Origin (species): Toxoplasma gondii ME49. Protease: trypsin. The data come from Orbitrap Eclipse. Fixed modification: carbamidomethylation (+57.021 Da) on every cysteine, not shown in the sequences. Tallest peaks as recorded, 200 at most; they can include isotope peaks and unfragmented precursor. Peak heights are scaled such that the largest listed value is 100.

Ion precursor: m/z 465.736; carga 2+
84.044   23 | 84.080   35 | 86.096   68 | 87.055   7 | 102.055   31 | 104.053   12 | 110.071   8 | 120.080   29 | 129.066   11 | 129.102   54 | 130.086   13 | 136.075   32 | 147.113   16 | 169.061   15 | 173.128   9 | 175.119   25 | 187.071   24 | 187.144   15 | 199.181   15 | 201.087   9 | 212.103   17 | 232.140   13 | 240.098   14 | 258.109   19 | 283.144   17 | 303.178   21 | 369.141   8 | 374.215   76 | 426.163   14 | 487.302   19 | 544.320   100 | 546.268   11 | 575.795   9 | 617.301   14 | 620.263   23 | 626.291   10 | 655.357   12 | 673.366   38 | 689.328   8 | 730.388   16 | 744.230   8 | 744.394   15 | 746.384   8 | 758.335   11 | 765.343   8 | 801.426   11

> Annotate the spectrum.
84.044 is E-H2O immonium | 86.096 is L/I immonium | 102.055 is a1 | 129.066 is internal GA | 169.061 is b2-H2O | 175.119 is y1 | 187.071 is b2 | 201.087 is internal AE | 232.140 is y2 | 240.098 is b3-H2O | 258.109 is b3 | 303.178 is y3 | 369.141 is b4-H2O | 374.215 is y4 | 426.163 is b5-H2O | 487.302 is y5 | 544.320 is y6 | 655.357 is y7-H2O | 673.366 is y7 | 744.394 is y8 | 801.426 is y9

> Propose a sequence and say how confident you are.
EGAEGIAAGR - 99%

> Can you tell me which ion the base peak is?
mz=544.320; ion=y6; description=the last 6 residues (GIAAGR), charge 1+

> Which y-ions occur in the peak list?
y1, y2, y3, y4, y5, y6, y7, y8 and y9.